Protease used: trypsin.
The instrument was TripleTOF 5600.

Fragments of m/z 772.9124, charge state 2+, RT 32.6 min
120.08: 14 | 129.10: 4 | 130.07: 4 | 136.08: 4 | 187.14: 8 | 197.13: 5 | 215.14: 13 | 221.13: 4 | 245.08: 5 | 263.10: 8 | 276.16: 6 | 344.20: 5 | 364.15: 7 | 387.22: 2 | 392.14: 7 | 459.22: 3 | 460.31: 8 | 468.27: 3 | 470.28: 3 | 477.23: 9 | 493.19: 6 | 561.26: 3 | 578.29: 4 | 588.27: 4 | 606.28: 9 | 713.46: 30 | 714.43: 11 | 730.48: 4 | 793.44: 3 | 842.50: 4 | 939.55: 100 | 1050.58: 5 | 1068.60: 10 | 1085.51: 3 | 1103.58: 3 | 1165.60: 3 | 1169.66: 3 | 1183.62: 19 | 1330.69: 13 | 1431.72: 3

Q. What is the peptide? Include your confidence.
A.
* LTFDEPEPGVTIVK - 99%

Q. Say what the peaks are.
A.
Imm-F	120.08
y1-H2O	129.10
a2	187.14
b2-H2O	197.13
b2	215.14
int(DE)	245.08
int(FD)	263.10
b3-H2O	344.20
int(TFD)	364.15
int(FDE)	392.14
b4-H2O	459.22
y4	460.31
y9(2+)	470.28
b4	477.23
int(TFDE)	493.19
a5	578.29
b5-H2O	588.27
b5	606.28
y7	713.46
y8	842.50
y9	939.55
y10-H2O	1050.58
y10	1068.60
b10	1085.51
y11-H2O	1165.60
y11	1183.62
y12	1330.69
y13	1431.72

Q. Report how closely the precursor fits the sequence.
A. The computed m/z is 772.9140; the error is therefore -2.0 ppm.

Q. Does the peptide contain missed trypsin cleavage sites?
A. No.

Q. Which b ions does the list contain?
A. b2, b4, b5 and b10.

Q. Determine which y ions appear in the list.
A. y4, y7, y8, y9, y10, y11, y12 and y13.